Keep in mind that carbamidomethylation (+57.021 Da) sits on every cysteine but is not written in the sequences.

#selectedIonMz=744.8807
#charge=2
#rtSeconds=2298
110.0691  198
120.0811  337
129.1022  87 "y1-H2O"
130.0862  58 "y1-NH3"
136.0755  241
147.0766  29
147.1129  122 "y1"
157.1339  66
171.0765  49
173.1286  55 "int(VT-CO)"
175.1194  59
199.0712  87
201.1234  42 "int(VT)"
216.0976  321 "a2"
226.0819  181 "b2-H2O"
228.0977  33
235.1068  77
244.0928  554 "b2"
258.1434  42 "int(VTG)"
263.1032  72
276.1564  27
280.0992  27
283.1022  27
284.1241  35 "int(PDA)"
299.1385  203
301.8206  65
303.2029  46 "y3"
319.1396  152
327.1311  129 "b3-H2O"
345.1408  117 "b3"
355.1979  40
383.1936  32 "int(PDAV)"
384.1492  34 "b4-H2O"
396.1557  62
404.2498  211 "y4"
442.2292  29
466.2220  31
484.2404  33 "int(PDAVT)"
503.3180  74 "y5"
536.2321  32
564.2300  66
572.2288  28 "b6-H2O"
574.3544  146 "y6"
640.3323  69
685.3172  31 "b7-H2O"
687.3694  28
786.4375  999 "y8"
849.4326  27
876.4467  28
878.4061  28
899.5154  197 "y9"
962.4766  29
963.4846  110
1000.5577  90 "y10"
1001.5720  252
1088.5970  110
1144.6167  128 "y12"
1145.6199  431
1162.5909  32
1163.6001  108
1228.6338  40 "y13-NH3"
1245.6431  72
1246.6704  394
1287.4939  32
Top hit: NETGSTLPDAVTGVK (confidence 99%)
Precursor mass error: +0.1 ppm; Taxon: Sordaria macrospora; Observed mass: 1487.747 Da; Peptide ends: one end was not made by the enzyme

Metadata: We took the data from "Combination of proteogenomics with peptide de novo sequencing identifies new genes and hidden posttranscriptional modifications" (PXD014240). Source organism: Sordaria macrospora. Recorded for this sample: strain: R19027 (wild type); genotype: wild type; genome: PRJNA391581; material: mycelium; time: 7 days; medium: BMM liquid medium; method: trypsin digestion, pH 8. The enzyme used for digestion was trypsin.